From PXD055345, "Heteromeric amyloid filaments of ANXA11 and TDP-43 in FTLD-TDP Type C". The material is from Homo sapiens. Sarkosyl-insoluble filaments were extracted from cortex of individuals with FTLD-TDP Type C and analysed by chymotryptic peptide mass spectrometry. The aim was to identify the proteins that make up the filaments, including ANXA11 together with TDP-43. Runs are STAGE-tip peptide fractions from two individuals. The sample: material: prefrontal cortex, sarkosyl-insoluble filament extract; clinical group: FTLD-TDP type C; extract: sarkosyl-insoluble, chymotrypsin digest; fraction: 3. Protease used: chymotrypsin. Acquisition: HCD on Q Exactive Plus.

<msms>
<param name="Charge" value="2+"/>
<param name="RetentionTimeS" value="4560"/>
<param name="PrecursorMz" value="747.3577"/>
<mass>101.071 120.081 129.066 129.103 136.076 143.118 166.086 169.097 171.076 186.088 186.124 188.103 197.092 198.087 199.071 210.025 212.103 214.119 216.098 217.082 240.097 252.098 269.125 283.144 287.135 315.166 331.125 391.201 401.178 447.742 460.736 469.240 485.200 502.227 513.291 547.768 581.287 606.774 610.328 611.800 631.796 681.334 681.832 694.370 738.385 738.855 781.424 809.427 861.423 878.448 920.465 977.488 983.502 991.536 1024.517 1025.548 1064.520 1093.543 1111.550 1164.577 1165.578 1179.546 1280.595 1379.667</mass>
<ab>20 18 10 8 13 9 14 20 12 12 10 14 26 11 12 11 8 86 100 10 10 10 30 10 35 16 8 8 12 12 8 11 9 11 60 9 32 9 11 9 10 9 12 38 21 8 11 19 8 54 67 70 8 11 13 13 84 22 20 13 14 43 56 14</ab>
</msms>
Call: VNTDSGPELRC[Carbamidomethyl]VF - 99%
Modified residues: carbamidomethylation on C11 | Monoisotopic mass: 1492.6980 Da | Bonds covered: 8 of 12 | Species: Homo sapiens | Precursor neutral mass: 1492.701 Da
Fragment ions: 166.086 [y1]; 581.287 [y4]; 694.370 [y5]; 920.465 [y7]; 460.736 [y7(2+)]; 977.488 [y8]; 1064.520 [y9]; 1179.546 [y10]; 1280.595 [y11]; 214.119 [b2]; 315.166 [b3]; 631.796 [y11-H2O(2+)]; 197.092 [b2-NH3]; 606.774 [b11-NH3(2+)]; 186.124 [a2]; 188.103 [int NT-CO]; 198.087 [int NT-H2O]; 199.071 [int TD-H2O]; 216.098 [int NT]; 217.082 [int TD]; 331.125 [int NTD]; 120.081 [imm. F]